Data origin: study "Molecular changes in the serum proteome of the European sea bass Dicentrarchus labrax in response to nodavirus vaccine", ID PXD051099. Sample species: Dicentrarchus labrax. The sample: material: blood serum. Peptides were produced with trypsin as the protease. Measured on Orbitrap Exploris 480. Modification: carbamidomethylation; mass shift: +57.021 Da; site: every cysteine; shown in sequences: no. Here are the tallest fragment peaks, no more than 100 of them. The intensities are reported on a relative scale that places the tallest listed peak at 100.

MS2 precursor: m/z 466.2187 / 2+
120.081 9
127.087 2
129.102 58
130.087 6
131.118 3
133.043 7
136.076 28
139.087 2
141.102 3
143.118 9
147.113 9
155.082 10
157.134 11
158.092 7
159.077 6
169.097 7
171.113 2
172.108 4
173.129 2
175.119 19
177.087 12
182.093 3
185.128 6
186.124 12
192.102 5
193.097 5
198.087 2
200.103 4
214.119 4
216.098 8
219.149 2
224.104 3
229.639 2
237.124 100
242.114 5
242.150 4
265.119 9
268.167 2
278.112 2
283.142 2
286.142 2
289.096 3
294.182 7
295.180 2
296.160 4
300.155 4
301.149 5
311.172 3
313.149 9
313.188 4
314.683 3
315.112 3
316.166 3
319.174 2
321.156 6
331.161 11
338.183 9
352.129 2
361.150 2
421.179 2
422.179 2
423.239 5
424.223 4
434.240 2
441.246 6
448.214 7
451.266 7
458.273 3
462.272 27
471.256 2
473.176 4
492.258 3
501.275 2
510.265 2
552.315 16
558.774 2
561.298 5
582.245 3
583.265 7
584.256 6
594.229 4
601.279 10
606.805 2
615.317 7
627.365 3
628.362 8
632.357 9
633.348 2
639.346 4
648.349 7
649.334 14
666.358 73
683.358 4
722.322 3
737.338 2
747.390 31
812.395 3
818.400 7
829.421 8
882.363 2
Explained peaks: y2 +SA at 177.087; y4 +PG at 331.161; b2 +QA at 200.103; b3 +L at 313.188; b4 +Q at 441.246; b5 +C at 601.279; y2-H2O at 159.077; y3-H2O at 216.098; y4-H2O at 313.149; b2-H2O at 182.093; b3-H2O at 295.180; b3-NH3 at 296.160; b4-H2O at 423.239; b4-NH3 at 424.223; b5-H2O at 583.265; b5-NH3 at 584.256; b7-H2O at 737.338; a2 at 172.108; immonium C(cam) at 133.043
Best hit: QALQCPGSA
Match confidence: 75%